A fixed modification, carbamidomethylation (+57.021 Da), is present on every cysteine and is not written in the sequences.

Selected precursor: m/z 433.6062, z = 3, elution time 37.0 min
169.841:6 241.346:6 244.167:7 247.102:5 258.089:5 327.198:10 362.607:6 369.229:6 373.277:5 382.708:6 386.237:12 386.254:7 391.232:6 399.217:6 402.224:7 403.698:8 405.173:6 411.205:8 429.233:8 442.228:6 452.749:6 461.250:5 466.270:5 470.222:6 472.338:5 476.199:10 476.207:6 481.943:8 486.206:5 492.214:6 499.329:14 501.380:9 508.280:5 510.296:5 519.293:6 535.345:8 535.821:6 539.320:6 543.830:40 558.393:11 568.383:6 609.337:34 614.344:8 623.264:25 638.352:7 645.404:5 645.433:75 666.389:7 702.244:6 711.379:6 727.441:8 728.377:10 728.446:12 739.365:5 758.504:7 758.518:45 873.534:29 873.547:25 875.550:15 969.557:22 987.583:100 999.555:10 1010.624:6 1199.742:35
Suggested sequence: VLVNDISGKLIK
P(correct): 0.99
Other candidates: -
Modifications: none | Monoisotopic mass: 1297.7969 Da | Intensity explained: 42% | Bond coverage: 9 of 11 | Neutral mass: 1297.797 Da | Order taken from the database: L10-K12
Ion assignments: 987.583 y9 | 645.433 y6 | 758.518 y7 | 543.830 y10++ | 1199.742 y11 | 873.547 y8 | 558.393 y5 | 501.380 y4 | 373.277 y3

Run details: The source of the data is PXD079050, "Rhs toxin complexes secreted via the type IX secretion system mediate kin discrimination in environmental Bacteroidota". The specimen is from Chryseobacterium nematophagum. Experimental condition: material: culture supernatant (secreted proteins); genotype: wild type; time: overnight culture; extract: TCA precipitation. Protease for the digest: trypsin. Data acquired on timsTOF HT.